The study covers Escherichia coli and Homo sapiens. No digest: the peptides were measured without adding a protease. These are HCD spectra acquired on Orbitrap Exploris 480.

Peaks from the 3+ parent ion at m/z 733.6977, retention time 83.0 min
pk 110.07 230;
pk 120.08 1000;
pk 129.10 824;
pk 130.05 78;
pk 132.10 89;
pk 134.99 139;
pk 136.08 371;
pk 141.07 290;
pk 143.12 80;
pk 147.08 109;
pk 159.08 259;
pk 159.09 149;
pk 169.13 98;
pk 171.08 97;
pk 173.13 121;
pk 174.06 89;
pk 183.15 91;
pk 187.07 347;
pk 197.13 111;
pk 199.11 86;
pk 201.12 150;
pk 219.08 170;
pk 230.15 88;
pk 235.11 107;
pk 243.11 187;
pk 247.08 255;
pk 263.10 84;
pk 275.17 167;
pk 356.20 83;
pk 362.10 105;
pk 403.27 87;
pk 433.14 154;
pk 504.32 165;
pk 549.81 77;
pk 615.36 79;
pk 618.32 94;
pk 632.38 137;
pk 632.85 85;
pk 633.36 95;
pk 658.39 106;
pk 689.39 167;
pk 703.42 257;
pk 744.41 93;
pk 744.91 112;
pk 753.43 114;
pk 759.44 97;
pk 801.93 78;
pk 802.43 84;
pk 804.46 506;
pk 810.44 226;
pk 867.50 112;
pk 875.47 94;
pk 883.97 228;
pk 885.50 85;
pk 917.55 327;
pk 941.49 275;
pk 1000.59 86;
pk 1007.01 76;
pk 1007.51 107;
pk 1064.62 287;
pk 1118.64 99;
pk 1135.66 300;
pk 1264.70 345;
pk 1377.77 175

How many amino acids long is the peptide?
19 residues long.

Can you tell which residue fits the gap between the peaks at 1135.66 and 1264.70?
Gap 129.04: glutamate (E), residue mass 129.04.

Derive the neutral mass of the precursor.
With 1.00728 as the proton mass, (m/z − 1.00728) × 3 = 2198.071 Da.

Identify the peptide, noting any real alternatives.
ADMDFNQLEAFLTAQTKKQ (confidence 99%)

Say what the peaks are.
120.08 [imm(F)], 130.05 [y1-NH3+], 147.08 [y1+], 159.08 [a2+], 187.07 [b2+], 219.08 [internal DM-CO], 230.15 [internal TK], 235.11 [internal DF-CO], 243.11 [internal NQ], 247.08 [internal DM], 263.10 [internal DF], 275.17 [y2+], 356.20 [internal NQL], 362.10 [internal DMD], 403.27 [y3+], 433.14 [b4+], 504.32 [y4+], 615.36 [y5-NH3+], 632.38 [y5+], 632.85 [y11++], 689.39 [y12++], 703.42 [y6+], 744.41 [y13-H2O++], 744.91 [y13-NH3++], 753.43 [y13++], 801.93 [y14-NH3++], 802.43 [y14-NH3++ 13C], 804.46 [y7+], 810.44 [y14++], 875.47 [y15-NH3++], 883.97 [y15++], 917.55 [y8+], 941.49 [y16++], 1007.01 [y17++], 1007.51 [y17++ 13C], 1064.62 [y9+], 1135.66 [y10+], 1264.70 [y11+], 1377.77 [y12+]

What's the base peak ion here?
m/z 120.08 is identified as imm(F), representing the immonium ion of phenylalanine.

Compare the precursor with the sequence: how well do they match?
Calculation gives m/z 733.6965, hence an error of +1.6 ppm.